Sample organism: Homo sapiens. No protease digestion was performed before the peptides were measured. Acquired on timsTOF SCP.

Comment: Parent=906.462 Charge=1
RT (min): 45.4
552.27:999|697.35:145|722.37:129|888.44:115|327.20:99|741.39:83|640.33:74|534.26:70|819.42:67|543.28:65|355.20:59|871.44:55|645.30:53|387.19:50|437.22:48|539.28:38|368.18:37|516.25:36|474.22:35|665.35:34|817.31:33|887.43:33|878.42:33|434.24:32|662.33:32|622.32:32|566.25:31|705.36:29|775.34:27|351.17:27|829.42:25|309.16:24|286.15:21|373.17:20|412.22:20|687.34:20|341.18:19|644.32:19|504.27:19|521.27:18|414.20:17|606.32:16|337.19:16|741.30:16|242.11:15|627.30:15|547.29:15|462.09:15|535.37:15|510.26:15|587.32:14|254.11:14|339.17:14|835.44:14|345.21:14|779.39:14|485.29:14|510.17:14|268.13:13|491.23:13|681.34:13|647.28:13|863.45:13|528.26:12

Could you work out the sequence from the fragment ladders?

The precursor sits at m/z 906.462 with charge 1+, so the neutral mass is 905.455 Da.

In the y series, reading runs from the C-terminus and begins at water plus a proton (19.018):
y? 368.18: +349.16 = maybe W + Y; order not shown
y? 552.27: +184.09 = maybe P + S; order not shown
y? 665.35: +113.08 = L/I
y? 722.37: +57.02 = G
y? 819.42: +97.05 = P
Going from the last y ion to the whole peptide (MH+): 87.04 = S

b series | from N-terminus | start H+ (1.007):
b? 242.11: +241.10 = a stretch that the mass alone does not identify
b? 355.20: +113.09 = L/I
b? 539.28: +184.08 = maybe P + S; order not shown
b? 640.33: +101.05 = T
b? 741.39: +101.06 = T
How far from the last b ion to MH+ minus water? 147.06 = F

Combined: SPGL(184.08 Da)TTF. These steps give only the mass of each gap. L stands for leucine or isoleucine, which have the same mass.

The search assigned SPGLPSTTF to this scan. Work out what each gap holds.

184.08: PS, 184.085 by calculation
Calculated mass 905.449 Da; observed 905.455 Da.

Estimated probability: 0.99
Marked peaks: 368.18 [y3] | 552.27 [y5] | 665.35 [y6] | 722.37 [y7] | 819.42 [y8] | 242.11 [b3] | 355.20 [b4] | 539.28 [b6] | 640.33 [b7] | 741.39 [b8] | 534.26 [y5-H2O] | 337.19 [b4-H2O] | 434.24 [b5-H2O] | 521.27 [b6-H2O] | 622.32 [b7-H2O] | 327.20 [a4] | 888.44 [precursor-H2O] | 387.19 [internal PSTT]